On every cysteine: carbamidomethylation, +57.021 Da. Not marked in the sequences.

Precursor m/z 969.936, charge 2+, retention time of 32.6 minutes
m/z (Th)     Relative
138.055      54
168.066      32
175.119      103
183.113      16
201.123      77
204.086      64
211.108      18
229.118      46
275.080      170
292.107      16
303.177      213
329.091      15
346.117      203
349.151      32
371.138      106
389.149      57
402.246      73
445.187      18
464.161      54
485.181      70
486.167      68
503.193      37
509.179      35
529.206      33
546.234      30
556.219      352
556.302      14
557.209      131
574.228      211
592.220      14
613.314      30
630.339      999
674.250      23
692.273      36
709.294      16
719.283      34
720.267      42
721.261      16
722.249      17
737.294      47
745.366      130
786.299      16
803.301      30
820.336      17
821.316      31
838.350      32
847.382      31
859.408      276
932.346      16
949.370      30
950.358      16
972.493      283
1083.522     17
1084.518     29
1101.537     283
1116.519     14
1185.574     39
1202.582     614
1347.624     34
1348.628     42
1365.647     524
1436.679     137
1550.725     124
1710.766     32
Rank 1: EVCNAYTELNDPMVQR [0.99]
Mods: only the fixed ones
Share of listed intensity explained: 89%
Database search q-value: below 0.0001
Source protein: Lysine--tRNA ligase (NEZAVI_LOCUS6027, A0A9P0H5M2)
Position in protein: 496-511
Measured neutral mass: 1937.857 Da
Stretches of unproven order: E1-V2, P12-M13
Peak labels: 175.119 -> y1, 201.123 -> a2, 211.108 -> b2-H2O, 229.118 -> b2, 275.080 -> int. CN, 303.177 -> y2, 346.117 -> int. CNA, 349.151 -> int. NAY, 371.138 -> b3-H2O, 389.149 -> b3, 402.246 -> y3, 445.187 -> int. VCNA, 485.181 -> b4-H2O, 486.167 -> b4-NH3, 503.193 -> b4, 509.179 -> int. CNAY, 546.234 -> a5, 556.219 -> b5-H2O, 574.228 -> b5, 613.314 -> y5-NH3, 630.339 -> y5, 709.294 -> a6, 719.283 -> b6-H2O, 720.267 -> b6-NH3, 737.294 -> b6, 745.366 -> y6, 820.336 -> b7-H2O, 821.316 -> b7-NH3, 859.408 -> y7, 949.370 -> b8-H2O, 950.358 -> b8-NH3, 972.493 -> y8, 1083.522 -> y9-H2O, 1084.518 -> y9-NH3, 1101.537 -> y9, 1202.582 -> y10, 1347.624 -> y11-H2O, 1348.628 -> y11-NH3, 1365.647 -> y11, 1436.679 -> y12, 1550.725 -> y13, 1710.766 -> y14

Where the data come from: The sample material stems from Nezara viridula. Sample conditions: material: salivary glands; sex and stage: mature female; extract: soluble protein extract, trypsin digest. Digestion protease: trypsin. Note that the instrument was Q Exactive Plus.